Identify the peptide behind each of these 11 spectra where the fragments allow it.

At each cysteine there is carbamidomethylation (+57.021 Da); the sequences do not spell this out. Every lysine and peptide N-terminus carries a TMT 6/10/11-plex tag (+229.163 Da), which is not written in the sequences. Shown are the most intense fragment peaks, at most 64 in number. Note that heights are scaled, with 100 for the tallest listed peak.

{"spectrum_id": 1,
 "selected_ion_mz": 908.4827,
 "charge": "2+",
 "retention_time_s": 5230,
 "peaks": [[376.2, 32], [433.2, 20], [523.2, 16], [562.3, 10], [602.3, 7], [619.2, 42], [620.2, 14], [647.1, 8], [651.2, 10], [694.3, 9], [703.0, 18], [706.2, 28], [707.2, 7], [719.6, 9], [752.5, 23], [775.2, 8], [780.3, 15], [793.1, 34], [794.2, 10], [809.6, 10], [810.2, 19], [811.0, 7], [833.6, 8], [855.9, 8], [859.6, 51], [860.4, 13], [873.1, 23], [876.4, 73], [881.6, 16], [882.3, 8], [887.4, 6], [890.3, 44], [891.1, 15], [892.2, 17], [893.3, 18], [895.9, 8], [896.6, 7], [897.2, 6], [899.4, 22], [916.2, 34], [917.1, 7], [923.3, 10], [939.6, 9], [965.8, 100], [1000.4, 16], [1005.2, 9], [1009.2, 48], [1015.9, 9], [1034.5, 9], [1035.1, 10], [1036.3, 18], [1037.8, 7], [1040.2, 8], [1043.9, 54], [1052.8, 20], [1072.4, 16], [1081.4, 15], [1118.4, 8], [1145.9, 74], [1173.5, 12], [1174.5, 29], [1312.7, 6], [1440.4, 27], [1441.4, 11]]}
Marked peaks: no ion series assigned
Candidate sequences: unidentified

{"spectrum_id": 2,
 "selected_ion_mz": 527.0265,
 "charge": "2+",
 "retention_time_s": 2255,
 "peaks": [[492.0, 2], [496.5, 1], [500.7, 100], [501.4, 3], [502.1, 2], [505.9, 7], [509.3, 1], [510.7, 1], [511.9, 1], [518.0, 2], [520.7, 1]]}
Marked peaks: no ion series assigned
Candidate sequences: not identified

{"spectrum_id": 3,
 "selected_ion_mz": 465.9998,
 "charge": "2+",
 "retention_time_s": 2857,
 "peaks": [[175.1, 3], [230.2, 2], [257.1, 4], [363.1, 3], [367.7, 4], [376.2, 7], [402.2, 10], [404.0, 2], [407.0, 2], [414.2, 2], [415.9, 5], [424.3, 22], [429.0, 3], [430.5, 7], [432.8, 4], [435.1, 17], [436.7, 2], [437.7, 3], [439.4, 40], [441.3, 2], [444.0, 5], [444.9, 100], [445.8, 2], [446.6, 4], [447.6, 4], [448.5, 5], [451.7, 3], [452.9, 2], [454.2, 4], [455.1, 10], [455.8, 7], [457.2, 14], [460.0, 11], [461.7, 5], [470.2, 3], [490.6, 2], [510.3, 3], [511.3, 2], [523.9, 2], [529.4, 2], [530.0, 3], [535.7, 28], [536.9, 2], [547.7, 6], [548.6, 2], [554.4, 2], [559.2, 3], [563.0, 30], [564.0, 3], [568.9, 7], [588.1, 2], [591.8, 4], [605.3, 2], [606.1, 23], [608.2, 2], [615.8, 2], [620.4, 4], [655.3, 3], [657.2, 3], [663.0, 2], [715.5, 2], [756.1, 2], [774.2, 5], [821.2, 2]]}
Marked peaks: no ion series assigned
Candidate sequences: unknown

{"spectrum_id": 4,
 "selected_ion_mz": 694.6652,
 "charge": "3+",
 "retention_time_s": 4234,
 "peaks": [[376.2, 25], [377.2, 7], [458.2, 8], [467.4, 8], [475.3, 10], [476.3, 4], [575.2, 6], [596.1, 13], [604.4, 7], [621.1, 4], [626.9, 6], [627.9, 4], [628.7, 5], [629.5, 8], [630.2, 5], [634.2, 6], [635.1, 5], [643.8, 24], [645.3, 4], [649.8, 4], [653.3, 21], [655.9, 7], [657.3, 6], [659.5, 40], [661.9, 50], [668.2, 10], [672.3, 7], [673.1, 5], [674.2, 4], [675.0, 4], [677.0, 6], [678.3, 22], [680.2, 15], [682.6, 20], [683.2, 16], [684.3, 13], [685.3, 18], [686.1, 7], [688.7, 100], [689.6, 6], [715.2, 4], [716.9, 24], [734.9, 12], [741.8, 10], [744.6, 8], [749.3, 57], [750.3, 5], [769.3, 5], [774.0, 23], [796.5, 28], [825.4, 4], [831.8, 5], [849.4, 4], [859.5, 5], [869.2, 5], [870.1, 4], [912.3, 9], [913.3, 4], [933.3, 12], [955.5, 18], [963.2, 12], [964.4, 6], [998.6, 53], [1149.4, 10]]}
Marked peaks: no ion series assigned
Candidate sequences: no reliable match

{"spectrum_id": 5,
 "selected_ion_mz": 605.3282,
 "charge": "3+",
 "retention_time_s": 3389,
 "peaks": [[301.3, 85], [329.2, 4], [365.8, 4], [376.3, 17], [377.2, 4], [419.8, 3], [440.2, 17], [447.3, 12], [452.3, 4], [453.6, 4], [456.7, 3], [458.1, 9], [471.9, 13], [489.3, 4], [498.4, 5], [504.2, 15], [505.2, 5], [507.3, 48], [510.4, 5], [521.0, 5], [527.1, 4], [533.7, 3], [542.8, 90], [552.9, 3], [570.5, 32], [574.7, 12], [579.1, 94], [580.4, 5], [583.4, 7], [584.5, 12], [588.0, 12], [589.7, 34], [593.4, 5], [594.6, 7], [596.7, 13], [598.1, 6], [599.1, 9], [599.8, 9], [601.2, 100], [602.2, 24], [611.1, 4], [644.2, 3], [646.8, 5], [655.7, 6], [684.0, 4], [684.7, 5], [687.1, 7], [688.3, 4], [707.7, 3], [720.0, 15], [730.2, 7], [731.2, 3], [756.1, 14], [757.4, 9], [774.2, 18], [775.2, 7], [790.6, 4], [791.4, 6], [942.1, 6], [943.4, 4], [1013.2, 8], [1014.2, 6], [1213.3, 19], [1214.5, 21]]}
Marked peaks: y1 = 376.3, y2 = 489.3, y4(2+) = 365.8, b6(2+) = 452.3, b7(2+) = 542.8, b10(2+) = 720.0, y5-H2O(2+) = 447.3, b5-H2O = 757.4, y3-H2O or y7(2+) = 584.5, y1 iso1 = 377.2
Candidate sequences: {"TDISEQT(ph)QLLK": "70%", "something else": "30%"}

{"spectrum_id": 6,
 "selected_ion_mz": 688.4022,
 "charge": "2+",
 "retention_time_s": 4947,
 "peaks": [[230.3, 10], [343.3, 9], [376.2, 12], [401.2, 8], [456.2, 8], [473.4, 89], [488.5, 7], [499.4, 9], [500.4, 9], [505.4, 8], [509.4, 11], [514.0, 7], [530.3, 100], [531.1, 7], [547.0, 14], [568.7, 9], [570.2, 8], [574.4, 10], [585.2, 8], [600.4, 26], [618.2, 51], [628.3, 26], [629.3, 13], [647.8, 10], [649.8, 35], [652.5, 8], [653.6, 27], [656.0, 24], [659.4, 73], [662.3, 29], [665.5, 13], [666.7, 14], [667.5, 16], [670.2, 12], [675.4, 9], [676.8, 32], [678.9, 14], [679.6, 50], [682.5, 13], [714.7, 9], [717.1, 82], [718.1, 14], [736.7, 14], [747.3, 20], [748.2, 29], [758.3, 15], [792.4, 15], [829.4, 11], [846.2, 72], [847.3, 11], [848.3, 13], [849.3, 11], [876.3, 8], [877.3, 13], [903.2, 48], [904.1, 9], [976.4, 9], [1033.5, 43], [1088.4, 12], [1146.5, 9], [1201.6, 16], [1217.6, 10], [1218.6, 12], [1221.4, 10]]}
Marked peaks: no ion series assigned
Candidate sequences: none found

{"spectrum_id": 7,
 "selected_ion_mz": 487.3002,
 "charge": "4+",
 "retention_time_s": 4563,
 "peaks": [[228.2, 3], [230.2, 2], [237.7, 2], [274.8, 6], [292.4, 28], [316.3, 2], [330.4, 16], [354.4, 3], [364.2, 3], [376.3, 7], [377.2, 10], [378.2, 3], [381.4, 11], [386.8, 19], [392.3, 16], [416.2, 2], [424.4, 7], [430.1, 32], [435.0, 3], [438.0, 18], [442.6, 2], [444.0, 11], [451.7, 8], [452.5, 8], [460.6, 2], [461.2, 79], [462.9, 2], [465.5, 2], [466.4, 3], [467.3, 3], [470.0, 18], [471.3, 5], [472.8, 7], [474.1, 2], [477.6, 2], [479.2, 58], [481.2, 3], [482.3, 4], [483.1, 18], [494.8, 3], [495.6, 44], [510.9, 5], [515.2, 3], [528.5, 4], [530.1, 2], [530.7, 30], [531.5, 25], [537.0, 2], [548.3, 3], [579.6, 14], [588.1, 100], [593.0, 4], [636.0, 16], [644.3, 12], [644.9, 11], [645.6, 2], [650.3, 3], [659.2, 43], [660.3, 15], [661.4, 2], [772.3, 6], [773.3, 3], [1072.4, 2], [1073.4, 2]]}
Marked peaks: no ion series assigned
Candidate sequences: no confident match

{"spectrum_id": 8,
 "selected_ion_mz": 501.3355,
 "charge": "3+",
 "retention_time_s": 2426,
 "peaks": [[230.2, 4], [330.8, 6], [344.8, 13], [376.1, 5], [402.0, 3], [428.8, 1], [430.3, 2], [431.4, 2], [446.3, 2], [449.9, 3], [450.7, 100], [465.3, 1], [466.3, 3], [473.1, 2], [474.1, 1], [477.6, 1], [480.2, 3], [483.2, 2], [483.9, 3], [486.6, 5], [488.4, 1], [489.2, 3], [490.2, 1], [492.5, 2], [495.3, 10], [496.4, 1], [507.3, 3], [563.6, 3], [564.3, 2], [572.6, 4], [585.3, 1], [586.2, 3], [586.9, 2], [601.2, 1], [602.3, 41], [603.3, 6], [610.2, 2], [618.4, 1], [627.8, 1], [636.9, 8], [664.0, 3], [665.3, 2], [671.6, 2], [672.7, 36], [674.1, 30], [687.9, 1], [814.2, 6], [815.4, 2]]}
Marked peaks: y1 = 376.1, y2 = 489.2, y3 = 602.3, y5 = 814.2, y6(2+) = 586.2, b2(2+) = 344.8, b4(2+) = 450.7, b5(2+) = 507.3, parent-H2O(3+) = 495.3, y2 iso1 = 490.2, y3 iso1 = 603.3, y5 iso1 = 815.4
Candidate sequences: {"TKPDILK": "60%", "something else": "40%"}

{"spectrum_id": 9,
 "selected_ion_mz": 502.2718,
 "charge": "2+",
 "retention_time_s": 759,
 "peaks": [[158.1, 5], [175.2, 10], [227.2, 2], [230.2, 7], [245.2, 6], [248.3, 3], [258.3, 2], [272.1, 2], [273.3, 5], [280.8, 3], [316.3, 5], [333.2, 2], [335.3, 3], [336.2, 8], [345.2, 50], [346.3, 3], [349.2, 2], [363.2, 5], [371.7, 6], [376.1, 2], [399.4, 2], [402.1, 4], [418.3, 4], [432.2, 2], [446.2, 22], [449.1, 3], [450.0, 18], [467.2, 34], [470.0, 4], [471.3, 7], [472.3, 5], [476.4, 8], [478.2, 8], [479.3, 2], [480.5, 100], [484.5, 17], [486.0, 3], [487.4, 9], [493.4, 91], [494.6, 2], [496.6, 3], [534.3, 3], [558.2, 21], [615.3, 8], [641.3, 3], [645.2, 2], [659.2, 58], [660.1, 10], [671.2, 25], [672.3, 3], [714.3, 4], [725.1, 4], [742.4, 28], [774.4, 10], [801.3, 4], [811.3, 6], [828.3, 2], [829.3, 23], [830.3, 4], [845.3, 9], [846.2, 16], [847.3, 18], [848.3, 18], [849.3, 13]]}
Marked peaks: y1 = 175.2, y3 = 333.2, y5 = 558.2, y6 = 659.2, b1 = 345.2, b2 = 446.2, b4 = 671.2, b5 = 742.4, b6 = 829.3, y1-NH3 = 158.1, y6-H2O = 641.3, a2 = 418.3, parent-H2O(2+) = 493.4, y6 iso1 = 660.1, b4 iso1 = 672.3, b6 iso1 = 830.3
Candidate sequences: {"DTPQASR": "70%", "something else": "30%"}

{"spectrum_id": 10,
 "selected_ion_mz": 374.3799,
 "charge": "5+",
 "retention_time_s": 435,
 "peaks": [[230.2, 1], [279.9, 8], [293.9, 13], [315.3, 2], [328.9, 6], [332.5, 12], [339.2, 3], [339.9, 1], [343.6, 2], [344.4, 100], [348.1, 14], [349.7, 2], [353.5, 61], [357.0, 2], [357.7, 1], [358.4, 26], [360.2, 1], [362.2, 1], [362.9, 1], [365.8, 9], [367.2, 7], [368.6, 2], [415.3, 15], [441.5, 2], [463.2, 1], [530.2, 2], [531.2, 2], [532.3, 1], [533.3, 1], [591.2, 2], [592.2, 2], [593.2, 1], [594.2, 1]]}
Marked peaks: no ion series assigned
Candidate sequences: no peptide assigned

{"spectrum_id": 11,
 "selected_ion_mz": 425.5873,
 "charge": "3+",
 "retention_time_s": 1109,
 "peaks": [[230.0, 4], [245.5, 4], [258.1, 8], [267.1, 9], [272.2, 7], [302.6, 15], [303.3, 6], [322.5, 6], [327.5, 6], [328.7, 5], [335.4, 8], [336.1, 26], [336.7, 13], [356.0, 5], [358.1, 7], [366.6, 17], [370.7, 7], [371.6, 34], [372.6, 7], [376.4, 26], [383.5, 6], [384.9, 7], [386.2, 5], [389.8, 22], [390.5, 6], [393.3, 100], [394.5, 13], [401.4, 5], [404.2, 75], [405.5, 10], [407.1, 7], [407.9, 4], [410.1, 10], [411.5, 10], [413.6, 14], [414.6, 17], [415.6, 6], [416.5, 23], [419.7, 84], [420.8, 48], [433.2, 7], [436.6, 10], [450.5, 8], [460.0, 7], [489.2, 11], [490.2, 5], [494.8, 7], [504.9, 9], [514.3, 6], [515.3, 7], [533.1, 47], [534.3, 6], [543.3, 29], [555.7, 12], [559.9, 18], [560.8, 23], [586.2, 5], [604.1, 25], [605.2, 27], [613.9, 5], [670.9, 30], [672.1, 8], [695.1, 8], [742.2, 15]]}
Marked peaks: y1 = 376.4, b3 = 543.3, b4(2+) = 336.7, b6(2+) = 450.5, parent-H2O(3+) = 419.7
Candidate sequences: {"PSEEARK": "80%", "something else": "20%"}

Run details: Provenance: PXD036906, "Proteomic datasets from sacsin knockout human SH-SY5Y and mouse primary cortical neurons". Sample species: Mus musculus. Cleavage enzyme: trypsin. The fragmentation method was CID. Fragment tolerance: 0.5 m/z.